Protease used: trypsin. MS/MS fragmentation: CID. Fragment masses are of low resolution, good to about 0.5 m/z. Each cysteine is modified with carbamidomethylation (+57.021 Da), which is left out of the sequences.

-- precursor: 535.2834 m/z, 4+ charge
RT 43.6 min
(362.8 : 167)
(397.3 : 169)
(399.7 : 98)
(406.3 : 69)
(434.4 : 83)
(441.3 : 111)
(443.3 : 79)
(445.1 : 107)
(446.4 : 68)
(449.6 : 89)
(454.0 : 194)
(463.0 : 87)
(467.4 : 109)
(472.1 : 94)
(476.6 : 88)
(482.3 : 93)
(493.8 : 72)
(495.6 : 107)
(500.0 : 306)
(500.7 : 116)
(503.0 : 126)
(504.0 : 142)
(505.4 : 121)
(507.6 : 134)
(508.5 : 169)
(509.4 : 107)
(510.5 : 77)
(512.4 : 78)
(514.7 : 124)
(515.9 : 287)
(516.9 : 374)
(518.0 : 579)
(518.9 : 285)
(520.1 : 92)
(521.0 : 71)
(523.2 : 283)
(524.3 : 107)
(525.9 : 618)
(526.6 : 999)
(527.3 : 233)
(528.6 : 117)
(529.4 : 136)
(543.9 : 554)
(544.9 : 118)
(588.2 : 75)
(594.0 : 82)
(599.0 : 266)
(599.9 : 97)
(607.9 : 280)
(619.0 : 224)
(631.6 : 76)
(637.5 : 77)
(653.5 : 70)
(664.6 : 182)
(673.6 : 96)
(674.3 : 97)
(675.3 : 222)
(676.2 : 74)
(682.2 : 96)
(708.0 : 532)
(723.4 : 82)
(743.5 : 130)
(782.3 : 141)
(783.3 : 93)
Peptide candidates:
1) QGRPTLASIQPGGTVSFEHR - 0.99
PTMs: none
Calculated mass: 2137.1028 Da
Matched intensity: 35%
Neutral mass: 2137.104 Da
Ions assigned: b8++ = 406.3, y3 = 441.3, b10-H2O++ = 518.0, b10++ = 526.6, y10++ = 543.9, y4 = 588.2, y11++ = 607.9, b6 = 653.5, y12++ = 664.6, y5 = 675.3, y5 isotope = 676.2, y13++ = 708.0, y14++ = 743.5